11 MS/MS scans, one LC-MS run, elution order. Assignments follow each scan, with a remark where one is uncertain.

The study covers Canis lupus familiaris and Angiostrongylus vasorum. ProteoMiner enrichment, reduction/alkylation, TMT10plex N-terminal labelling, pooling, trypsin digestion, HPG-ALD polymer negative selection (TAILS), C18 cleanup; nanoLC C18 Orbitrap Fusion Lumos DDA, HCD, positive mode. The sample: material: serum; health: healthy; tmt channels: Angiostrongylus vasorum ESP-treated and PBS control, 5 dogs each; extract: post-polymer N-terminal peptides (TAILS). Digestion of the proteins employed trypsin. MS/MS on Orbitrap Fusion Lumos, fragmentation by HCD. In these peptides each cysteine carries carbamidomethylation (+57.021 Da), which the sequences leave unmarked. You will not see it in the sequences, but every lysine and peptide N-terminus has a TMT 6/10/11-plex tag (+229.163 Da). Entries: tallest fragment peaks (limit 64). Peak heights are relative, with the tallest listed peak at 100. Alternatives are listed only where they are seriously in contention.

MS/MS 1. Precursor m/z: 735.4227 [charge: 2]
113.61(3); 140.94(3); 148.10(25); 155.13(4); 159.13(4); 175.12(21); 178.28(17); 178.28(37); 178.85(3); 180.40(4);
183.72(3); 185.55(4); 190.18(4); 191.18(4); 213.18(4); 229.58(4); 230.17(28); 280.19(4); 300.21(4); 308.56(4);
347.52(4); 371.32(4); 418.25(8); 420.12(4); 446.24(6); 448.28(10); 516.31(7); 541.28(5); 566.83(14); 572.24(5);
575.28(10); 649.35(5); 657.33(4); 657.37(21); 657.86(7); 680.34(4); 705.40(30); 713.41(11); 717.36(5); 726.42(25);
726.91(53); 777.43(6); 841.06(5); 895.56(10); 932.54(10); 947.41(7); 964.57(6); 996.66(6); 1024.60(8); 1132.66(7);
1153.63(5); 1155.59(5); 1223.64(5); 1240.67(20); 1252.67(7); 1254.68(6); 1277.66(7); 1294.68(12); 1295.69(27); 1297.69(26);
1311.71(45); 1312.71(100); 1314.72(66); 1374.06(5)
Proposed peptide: SEEKVTYR
ID confidence: very strong
Other possibilities: none in contention
Modified residues: only the fixed ones
Share of listed intensity explained: 27%
Source protein: Complement factor H (CFH, A0A8C0S2A6)
Precursor neutral mass: 1468.831 Da
Fragment matches: 175.12 [y(1)+], 230.17 [intact tag], 418.25 [a(2)+], 446.24 [b(2)+], 448.28 [y(5)++], 516.31 [b(5)++], 566.83 [b(6)++], 575.28 [b(3)+], 726.42 [precursor-H2O++], 726.91 [precursor-NH3++], 895.56 [y(5)+], 932.54 [b(4)+], 1024.60 [y(6)+], 1132.66 [b(6)+], 1153.63 [y(7)+]

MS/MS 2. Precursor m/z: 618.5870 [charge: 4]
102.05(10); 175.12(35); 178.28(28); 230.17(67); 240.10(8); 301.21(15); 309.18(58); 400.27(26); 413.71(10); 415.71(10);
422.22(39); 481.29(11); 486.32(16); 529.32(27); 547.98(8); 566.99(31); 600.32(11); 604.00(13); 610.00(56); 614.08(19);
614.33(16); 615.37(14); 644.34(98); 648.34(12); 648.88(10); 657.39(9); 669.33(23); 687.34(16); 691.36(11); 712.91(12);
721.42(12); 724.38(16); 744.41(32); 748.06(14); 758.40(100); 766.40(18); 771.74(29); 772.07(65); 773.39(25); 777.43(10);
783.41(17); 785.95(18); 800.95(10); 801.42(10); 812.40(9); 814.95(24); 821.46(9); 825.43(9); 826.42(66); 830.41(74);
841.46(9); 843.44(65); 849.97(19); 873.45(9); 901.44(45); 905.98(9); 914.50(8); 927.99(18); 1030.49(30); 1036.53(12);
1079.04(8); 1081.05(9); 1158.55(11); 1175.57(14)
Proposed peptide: AVEDEGAEQKIPEATNRR
ID confidence: very strong
Other possibilities: none in contention
Modified residues: only the fixed ones
Share of listed intensity explained: 81%
Precursor neutral mass: 2470.319 Da
Fragment matches: 102.05 [imm E], 175.12 [y(1)+], 230.17 [intact tag], 301.21 [b(1)+], 309.18 [y(5)++], 400.27 [b(2)+], 413.71 [y(7)-NH3++], 422.22 [y(7)++], 481.29 [y(10)+++], 486.32 [int. QK], 529.32 [b(3)+], 547.98 [y(12)+++], 566.99 [y(13)+++], 600.32 [y(5)-NH3+], 610.00 [y(14)+++], 614.08 [precursor-H2O++++], 614.33 [precursor-NH3++++], 615.37 [int. EQK], 644.34 [b(4)+], 648.34 [y(15)+++], 648.88 [y(9)-NH3++], 657.39 [y(9)++], 669.33 [int. PEATNR], 691.36 [y(16)+++], 712.91 [y(10)-NH3++], 721.42 [y(10)++], 724.38 [y(17)+++], 758.40 [b(10)++], 773.39 [b(5)+], 777.43 [y(11)-NH3++], 785.95 [y(11)++], 812.40 [b(6)-H2O+], 814.95 [b(11)++], 821.46 [y(12)++], 825.43 [y(7)-H2O+], 826.42 [y(7)-NH3+], 830.41 [b(6)+], 841.46 [y(13)-NH3++], 843.44 [y(7)+], 849.97 [y(13)++], 873.45 [a(7)+], 901.44 [b(7)+], 905.98 [y(14)-NH3++], 914.50 [y(14)++], 927.99 [b(13)++], 1030.49 [b(8)+], 1036.53 [y(16)++], 1158.55 [b(9)+]

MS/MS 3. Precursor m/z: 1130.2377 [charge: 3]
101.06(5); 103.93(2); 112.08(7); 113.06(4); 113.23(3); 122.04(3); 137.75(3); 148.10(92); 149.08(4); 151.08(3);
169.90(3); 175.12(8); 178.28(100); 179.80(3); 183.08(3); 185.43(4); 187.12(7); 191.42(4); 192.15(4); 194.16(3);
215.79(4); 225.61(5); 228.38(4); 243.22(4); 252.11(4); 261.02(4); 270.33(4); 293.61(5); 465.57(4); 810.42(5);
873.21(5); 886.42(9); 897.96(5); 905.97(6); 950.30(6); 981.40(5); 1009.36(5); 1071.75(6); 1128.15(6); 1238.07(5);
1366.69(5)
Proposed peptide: not identified
Precursor neutral mass: 3387.691 Da

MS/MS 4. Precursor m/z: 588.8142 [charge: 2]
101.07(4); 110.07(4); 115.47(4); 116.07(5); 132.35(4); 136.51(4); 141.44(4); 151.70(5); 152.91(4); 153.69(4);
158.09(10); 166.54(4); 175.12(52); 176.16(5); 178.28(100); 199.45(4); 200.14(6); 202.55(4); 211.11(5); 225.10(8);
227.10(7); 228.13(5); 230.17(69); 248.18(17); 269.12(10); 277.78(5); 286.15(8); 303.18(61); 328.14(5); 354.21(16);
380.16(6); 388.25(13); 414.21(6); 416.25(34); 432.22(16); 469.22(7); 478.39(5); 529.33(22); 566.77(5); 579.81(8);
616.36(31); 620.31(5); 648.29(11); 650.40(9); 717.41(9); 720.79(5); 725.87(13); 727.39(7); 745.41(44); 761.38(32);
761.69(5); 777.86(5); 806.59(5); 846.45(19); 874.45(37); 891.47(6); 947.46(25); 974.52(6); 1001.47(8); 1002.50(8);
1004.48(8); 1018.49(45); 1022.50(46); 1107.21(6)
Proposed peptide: WLSEEQR
ID confidence: moderate
Other possibilities: none in contention
Precursor neutral mass: 1175.614 Da
Fragment matches: 101.07 [imm Q], 158.09 [y(1)-NH3+], 175.12 [y(1)+], 230.17 [intact tag], 286.15 [y(2)-NH3+], 303.18 [y(2)+], 388.25 [a(1)+], 414.21 [y(3)-H2O+], 416.25 [b(1)+], 432.22 [y(3)+], 529.33 [b(2)+], 579.81 [precursor-H2O++], 616.36 [b(3)+], 648.29 [y(5)+], 717.41 [a(4)+], 727.39 [b(4)-H2O+], 745.41 [b(4)+], 761.38 [y(6)+], 846.45 [a(5)+], 874.45 [b(5)+], 974.52 [a(6)+], 1002.50 [b(6)+]

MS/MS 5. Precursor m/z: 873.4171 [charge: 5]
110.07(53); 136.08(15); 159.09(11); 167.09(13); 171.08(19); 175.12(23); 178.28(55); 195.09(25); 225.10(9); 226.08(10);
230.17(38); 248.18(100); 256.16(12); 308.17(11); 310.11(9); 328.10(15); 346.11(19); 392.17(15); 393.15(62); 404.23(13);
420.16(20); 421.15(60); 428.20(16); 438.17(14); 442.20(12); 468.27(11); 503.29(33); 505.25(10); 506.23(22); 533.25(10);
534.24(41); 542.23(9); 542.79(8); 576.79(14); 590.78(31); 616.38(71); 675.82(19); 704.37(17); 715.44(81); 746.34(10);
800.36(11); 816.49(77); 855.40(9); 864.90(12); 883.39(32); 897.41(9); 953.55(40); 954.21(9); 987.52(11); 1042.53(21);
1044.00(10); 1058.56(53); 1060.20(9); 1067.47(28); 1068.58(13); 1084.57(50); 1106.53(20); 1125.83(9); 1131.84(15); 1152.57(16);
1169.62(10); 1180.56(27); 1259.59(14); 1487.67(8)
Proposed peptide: QDGHLWCSTTSNYEQDQKYSFCTDHTVLVQTR
ID confidence: strong
Other possibilities: none in contention
Modified residues: only the fixed ones
Share of listed intensity explained: 34%
Precursor neutral mass: 4362.049 Da
Fragment matches: 110.07 [imm H], 136.08 [imm Y], 159.09 [imm W], 175.12 [y(1)+], 230.17 [intact tag], 308.17 [int. GHL], 310.11 [int. DGH], 404.23 [y(3)+], 468.27 [y(8)-H2O++], 503.29 [y(4)+], 616.38 [y(5)+], 715.44 [y(6)+], 800.36 [b(12)-NH3++], 816.49 [y(7)+], 855.40 [y(14)-NH3++], 953.55 [y(8)+], 1068.58 [y(9)+], 1169.62 [y(10)+]

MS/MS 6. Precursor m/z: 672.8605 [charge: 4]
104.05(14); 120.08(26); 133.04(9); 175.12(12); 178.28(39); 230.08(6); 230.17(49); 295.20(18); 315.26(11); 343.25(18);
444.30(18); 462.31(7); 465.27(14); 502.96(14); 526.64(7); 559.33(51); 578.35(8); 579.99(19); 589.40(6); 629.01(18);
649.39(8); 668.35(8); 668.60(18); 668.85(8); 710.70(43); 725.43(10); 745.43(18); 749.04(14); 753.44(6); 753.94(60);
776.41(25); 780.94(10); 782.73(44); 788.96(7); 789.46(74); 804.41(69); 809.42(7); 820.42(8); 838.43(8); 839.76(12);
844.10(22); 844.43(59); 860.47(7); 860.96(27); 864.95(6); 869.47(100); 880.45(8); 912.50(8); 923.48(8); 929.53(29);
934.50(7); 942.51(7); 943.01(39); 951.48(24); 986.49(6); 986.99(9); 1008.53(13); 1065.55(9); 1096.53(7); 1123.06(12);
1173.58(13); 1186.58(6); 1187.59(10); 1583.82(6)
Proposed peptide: ITDNMFCAGYKPNEGKR
ID confidence: very strong
Other possibilities: none in contention
Modified residues: only the fixed ones
Share of listed intensity explained: 82%
Source protein: Prothrombin (F2, A0A8C0SEK6)
Precursor neutral mass: 2687.413 Da
Fragment matches: 104.05 [imm M], 120.08 [imm F], 133.04 [imm C(cam)], 175.12 [y(1)+], 230.08 [int. DN], 230.17 [intact tag], 295.20 [y(3)++], 315.26 [a(1)+], 343.25 [b(1)+], 444.30 [b(2)+], 465.27 [y(6)++], 502.96 [y(9)+++], 526.64 [y(10)+++], 559.33 [b(3)+], 578.35 [int. GYK], 579.99 [y(11)+++], 589.40 [y(3)+], 629.01 [y(12)+++], 649.39 [int. AGYK], 668.35 [precursor-H2O++++], 668.60 [precursor-NH3++++], 668.85 [precursor-NH3++++ M+1], 710.70 [y(14)+++], 725.43 [y(8)++], 745.43 [y(9)-NH3++], 749.04 [y(15)+++], 753.94 [y(9)++], 776.41 [a(5)+], 780.94 [y(10)-NH3++], 782.73 [y(16)+++], 789.46 [y(10)++], 804.41 [b(5)+], 860.47 [y(11)-H2O++], 860.96 [y(11)-NH3++], 869.47 [y(11)++], 880.45 [b(11)++], 912.50 [y(6)-NH3+], 923.48 [a(6)+], 929.53 [y(6)+], 934.50 [y(12)-NH3++], 943.01 [y(12)++], 951.48 [b(6)+], 1008.53 [y(13)++], 1065.55 [y(14)++], 1123.06 [y(15)++], 1173.58 [y(16)++]

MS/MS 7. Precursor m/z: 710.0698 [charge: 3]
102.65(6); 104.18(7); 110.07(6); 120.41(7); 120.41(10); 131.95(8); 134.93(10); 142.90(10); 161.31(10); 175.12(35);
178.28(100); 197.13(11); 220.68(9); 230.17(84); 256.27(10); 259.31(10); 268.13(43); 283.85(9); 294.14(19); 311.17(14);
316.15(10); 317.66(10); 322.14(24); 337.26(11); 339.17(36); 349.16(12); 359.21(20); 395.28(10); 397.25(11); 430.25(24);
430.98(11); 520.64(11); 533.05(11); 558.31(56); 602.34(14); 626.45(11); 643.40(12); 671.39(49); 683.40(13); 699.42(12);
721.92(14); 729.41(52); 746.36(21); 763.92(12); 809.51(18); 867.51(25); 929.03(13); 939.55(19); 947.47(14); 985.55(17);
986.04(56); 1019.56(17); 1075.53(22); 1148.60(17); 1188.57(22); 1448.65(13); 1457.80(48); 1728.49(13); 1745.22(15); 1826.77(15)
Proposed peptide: EAQLPVIENKVCNR
ID confidence: very strong
Other possibilities: none in contention
Modified residues: only the fixed ones
Share of listed intensity explained: 36%
Source protein: Plasminogen (PLG, P80009)
Precursor neutral mass: 2127.188 Da
Fragment matches: 175.12 [y(1)+], 230.17 [intact tag], 359.21 [b(1)+], 430.25 [b(2)+], 558.31 [b(3)+], 643.40 [a(4)+], 671.39 [b(4)+], 729.41 [y(10)++], 867.51 [b(6)+], 1019.56 [y(6)+], 1148.60 [y(7)+], 1457.80 [y(10)+]

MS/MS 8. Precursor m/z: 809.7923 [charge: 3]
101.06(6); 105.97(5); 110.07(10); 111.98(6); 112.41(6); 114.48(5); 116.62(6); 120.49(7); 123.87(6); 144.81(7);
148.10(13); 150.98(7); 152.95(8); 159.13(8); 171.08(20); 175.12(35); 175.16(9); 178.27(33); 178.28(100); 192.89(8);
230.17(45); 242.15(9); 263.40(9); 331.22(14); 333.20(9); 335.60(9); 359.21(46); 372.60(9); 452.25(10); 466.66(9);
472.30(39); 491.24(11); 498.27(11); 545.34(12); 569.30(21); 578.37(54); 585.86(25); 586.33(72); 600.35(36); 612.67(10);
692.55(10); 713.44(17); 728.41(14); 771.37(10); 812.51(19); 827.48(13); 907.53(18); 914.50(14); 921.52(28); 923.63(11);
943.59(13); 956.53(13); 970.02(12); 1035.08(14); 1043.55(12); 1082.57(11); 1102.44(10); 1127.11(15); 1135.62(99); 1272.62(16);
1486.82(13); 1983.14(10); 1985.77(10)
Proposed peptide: EVQQVESGGELVKPGGSLR
ID confidence: moderate
Other possibilities: none in contention
Precursor neutral mass: 2426.355 Da
Fragment matches: 175.12 [y(1)+], 230.17 [intact tag], 331.22 [a(1)+], 359.21 [b(1)+], 472.30 [y(7)++], 569.30 [b(3)-NH3+], 578.37 [y(9)++], 586.33 [b(3)+], 921.52 [b(13)++], 943.59 [y(7)+], 1035.08 [y(18)++], 1272.62 [b(10)+]

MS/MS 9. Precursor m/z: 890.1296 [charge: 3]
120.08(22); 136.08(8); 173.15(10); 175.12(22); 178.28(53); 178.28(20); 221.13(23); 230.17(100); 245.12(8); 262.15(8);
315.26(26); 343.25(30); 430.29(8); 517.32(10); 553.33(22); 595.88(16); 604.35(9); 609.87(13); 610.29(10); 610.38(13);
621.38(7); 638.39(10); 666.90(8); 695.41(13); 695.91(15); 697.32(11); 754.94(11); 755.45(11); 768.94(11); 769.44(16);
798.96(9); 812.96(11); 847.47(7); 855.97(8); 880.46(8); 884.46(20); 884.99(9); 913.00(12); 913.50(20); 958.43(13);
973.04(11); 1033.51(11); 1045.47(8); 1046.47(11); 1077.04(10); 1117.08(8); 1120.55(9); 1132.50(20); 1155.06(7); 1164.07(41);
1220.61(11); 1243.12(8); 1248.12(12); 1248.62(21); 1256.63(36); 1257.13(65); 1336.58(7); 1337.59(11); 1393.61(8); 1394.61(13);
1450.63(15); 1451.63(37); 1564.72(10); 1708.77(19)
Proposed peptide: ISSSKGSIGGGFSSGGFSGGSFSR
ID confidence: weak
Other possibilities: ISSSKGSLGGGFSSGGFSGGSFSR (weak)
Precursor neutral mass: 2667.367 Da
Fragment matches (top candidate): 120.08 [imm F], 175.12 [y(1)+], 230.17 [intact tag], 245.12 [y(2)-NH3+], 262.15 [y(2)+], 315.26 [a(1)+], 343.25 [b(1)+], 430.29 [b(2)+], 517.32 [b(3)+], 553.33 [b(7)++], 604.35 [b(4)+], 609.87 [b(8)++], 610.29 [y(6)+], 610.38 [b(8)++ M+1], 638.39 [b(9)++], 666.90 [b(10)++], 695.41 [b(11)++], 695.91 [b(11)++ M+1], 697.32 [y(7)+], 768.94 [b(12)++], 769.44 [b(12)++ M+1], 855.97 [b(14)++], 884.46 [precursor-NH3+++], 913.00 [b(16)++], 913.50 [b(16)++ M+1], 958.43 [y(10)+], 1045.47 [y(11)+], 1132.50 [y(12)+], 1155.06 [y(23)-NH3++], 1336.58 [y(14)+], 1337.59 [y(14)+ M+1], 1393.61 [y(15)+], 1394.61 [y(15)+ M+1], 1450.63 [y(16)+]

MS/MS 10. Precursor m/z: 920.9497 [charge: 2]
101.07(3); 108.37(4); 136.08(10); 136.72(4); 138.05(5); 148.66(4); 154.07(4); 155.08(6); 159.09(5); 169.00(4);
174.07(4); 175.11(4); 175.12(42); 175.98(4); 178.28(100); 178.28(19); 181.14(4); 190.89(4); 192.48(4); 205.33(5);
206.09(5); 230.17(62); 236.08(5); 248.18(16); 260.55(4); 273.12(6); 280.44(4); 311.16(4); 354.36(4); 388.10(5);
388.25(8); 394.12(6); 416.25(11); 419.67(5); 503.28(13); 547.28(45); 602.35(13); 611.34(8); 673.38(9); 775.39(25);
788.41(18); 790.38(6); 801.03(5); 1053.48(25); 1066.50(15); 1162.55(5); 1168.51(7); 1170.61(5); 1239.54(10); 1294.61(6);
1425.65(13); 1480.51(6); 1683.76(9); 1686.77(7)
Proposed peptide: WSVADYDLDGSLDR
ID confidence: very strong
Other possibilities: none in contention
Modified residues: only the fixed ones
Share of listed intensity explained: 55%
Precursor neutral mass: 1839.885 Da
Fragment matches: 136.08 [imm Y], 159.09 [imm W], 175.12 [y(1)+], 230.17 [intact tag], 273.12 [y(2)-NH3+], 388.25 [a(1)+], 394.12 [int. DYD], 416.25 [b(1)+], 503.28 [b(2)+], 547.28 [y(5)+], 602.35 [b(3)+], 673.38 [b(4)+], 775.39 [y(7)+], 788.41 [b(5)+], 1053.48 [y(9)+], 1066.50 [b(7)+], 1168.51 [y(10)+], 1239.54 [y(11)+], 1294.61 [b(9)+], 1425.65 [y(13)+]

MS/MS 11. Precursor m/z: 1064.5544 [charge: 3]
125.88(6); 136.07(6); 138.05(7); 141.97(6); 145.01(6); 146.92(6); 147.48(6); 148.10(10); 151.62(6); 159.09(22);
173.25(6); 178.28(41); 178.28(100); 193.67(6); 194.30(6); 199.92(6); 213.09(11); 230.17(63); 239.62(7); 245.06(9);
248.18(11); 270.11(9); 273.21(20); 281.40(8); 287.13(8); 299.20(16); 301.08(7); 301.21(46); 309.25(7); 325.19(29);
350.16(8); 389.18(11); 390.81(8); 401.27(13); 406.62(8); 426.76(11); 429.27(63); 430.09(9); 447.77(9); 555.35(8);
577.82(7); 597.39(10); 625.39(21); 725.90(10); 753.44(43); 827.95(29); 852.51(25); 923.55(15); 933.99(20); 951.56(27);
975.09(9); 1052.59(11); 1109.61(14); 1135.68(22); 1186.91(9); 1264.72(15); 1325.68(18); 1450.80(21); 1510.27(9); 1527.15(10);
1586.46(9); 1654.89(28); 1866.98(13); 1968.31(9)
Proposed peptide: AQPVQVAEGSEPDGFWEALGGKAAYR
ID confidence: very strong
Other possibilities: none in contention
Modified residues: only the fixed ones
Share of listed intensity explained: 60%
Source protein: Gelsolin (GSN, A0A8I3P0N3)
Precursor neutral mass: 3190.641 Da
Fragment matches: 136.07 [imm Y], 159.09 [imm W], 213.09 [int. PD], 230.17 [intact tag], 270.11 [int. PDG], 273.21 [a(1)+], 301.21 [b(1)+], 325.19 [int. QPV], 401.27 [a(2)+], 429.27 [b(2)+], 447.77 [y(6)++], 597.39 [a(4)+], 625.39 [b(4)+], 725.90 [y(11)++], 753.44 [b(5)+], 827.95 [y(13)++], 852.51 [b(6)+], 923.55 [b(7)+], 933.99 [y(15)++], 951.56 [y(7)+], 1052.59 [b(8)+], 1109.61 [b(9)+], 1135.68 [y(9)+], 1264.72 [y(10)+], 1325.68 [b(11)+], 1450.80 [y(11)+], 1654.89 [y(13)+], 1866.98 [y(15)+]